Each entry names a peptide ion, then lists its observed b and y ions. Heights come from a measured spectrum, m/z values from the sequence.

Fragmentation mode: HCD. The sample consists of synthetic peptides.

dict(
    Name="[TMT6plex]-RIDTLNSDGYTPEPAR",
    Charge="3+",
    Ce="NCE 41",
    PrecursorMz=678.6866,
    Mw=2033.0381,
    Mz=[1201.637, 1144.616, 1092.496, 1029.589, 1005.464, 890.437, 846.426, 833.415, 828.514, 682.854, 670.352, 614.382, 601.322, 572.812, 569.304, 515.298, 471.782, 414.761, 386.271, 358.219, 343.209, 307.695, 285.156, 246.156, 193.639, 175.119],
    intensity=[19, 13, 6, 4, 8, 29, 6, 5, 5, 9, 17, 24, 26, 34, 68, 9, 17, 4, 10, 19, 86, 100, 10, 3, 10, 75],
    ion=["b9", "b8", "y10", "b7", "y9", "y8", "b13^2", "y7", "b5", "b10^2", "y6", "b3", "b9^2", "b8^2", "y5", "b7^2", "b6^2", "b5^2", "b1", "b4^2", "y3", "b3^2", "y5^2", "y2", "b1^2", "y1"]
)

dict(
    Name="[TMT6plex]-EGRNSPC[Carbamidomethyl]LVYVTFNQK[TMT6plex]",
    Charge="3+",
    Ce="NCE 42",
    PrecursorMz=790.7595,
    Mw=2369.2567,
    Mz=[1242.646, 1128.625, 1030.494, 965.562, 866.493, 803.416, 773.410, 765.446, 752.893, 703.358, 686.378, 621.827, 618.377, 572.293, 515.750, 504.334, 435.735, 416.234, 387.209, 376.276, 359.213, 343.693, 286.671],
    intensity=[6, 7, 8, 11, 34, 3, 3, 26, 7, 39, 4, 84, 47, 79, 100, 35, 7, 12, 10, 92, 12, 5, 9],
    ion=["b9", "y7", "b7", "y6", "y5", "b12^2", "b5", "y4", "b11^2", "b10^2", "b4", "b9^2", "y3", "b8^2", "b7^2", "y2", "b6^2", "b2", "b5^2", "y1", "b1", "b4^2", "b3^2"]
)

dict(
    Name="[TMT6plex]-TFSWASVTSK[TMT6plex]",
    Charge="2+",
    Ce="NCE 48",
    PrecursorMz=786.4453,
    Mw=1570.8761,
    Mz=[909.467, 822.435, 821.493, 751.398, 750.456, 663.424, 565.318, 564.355, 478.286, 463.308, 376.276, 331.218],
    intensity=[11, 24, 9, 26, 13, 8, 72, 47, 56, 33, 54, 100],
    ion=["b6", "b5", "y6", "b4", "y5", "y4", "b3", "y3", "b2", "y2", "y1", "b1"]
)

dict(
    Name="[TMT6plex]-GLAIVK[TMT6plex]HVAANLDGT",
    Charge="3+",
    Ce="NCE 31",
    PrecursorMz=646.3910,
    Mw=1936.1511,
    Mz=[909.554, 897.442, 881.043, 823.530, 766.987, 709.966, 683.465, 674.447, 661.315, 638.929, 590.278, 589.395, 584.397, 520.865, 519.241, 471.313, 405.198, 400.276, 292.114, 177.087, 120.066],
    intensity=[5, 3, 16, 11, 43, 29, 5, 51, 5, 89, 2, 100, 10, 70, 3, 8, 3, 3, 2, 8, 6],
    ion=["b14^2", "y9", "b13^2", "b12^2", "b11^2", "b10^2", "b5", "b9^2", "y7", "b8^2", "y6", "b7^2", "b4", "b6^2", "y5", "b3", "y4", "b2", "y3", "y2", "y1"]
)

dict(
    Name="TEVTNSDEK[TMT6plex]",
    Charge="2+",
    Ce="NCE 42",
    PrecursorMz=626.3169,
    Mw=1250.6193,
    Mz=[1021.536, 922.468, 821.420, 707.377, 620.345, 505.318, 431.214, 376.276, 330.166, 231.098],
    intensity=[6, 29, 26, 38, 27, 53, 2, 35, 8, 100],
    ion=["y7", "y6", "y5", "y4", "y3", "y2", "b4", "y1", "b3", "b2"]
)

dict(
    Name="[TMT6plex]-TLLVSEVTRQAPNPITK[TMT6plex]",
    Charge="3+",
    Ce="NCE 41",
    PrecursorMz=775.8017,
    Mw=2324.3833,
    Mz=[1228.746, 1097.652, 1072.645, 998.094, 971.597, 969.593, 941.552, 925.041, 898.556, 885.010, 872.529, 868.499, 835.475, 819.972, 801.503, 791.959, 743.486, 727.438, 714.425, 687.460, 678.906, 677.904, 656.454, 627.380, 614.877, 590.407, 557.386, 477.323, 444.302, 376.276, 344.234, 331.218],
    intensity=[4, 4, 7, 12, 14, 11, 13, 9, 45, 18, 44, 11, 25, 36, 10, 5, 22, 20, 12, 100, 15, 6, 50, 6, 24, 13, 89, 89, 81, 69, 6, 87],
    ion=["b9", "y8", "b8", "y16^2", "b7", "y7", "y15^2", "b15^2", "y6", "y14^2", "b6", "b14^2", "y13^2", "b13^2", "y5", "y12^2", "b5", "y11^2", "b11^2", "y4", "b10^2", "y10^2", "b4", "y9^2", "b9^2", "y3", "b3", "y2", "b2", "y1", "y4^2", "b1"]
)